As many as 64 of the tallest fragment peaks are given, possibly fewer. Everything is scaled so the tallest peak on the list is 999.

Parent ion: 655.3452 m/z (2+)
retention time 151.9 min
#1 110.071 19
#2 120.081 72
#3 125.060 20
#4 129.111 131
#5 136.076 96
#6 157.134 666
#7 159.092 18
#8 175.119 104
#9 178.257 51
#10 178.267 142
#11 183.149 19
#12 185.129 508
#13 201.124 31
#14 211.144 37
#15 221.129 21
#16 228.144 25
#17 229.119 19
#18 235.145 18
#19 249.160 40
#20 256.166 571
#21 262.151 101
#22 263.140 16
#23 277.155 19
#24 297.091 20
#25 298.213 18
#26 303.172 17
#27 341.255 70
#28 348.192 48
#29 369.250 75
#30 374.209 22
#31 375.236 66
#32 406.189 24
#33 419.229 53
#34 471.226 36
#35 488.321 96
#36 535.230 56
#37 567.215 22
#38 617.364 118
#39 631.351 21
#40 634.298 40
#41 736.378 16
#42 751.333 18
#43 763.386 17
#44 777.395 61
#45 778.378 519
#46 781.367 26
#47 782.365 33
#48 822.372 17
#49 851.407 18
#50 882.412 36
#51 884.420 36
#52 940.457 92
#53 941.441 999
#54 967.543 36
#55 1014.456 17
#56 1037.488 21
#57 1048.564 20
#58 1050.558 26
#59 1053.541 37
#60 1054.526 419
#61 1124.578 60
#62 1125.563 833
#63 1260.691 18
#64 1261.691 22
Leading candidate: no reliable match
Precursor neutral mass: 1308.676 Da

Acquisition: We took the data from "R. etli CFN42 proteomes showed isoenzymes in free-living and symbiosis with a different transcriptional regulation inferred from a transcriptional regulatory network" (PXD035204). Source species: Rhizobium etli CFN 42. The digestion used trypsin. Recorded with HCD fragmentation (instrument: LTQ).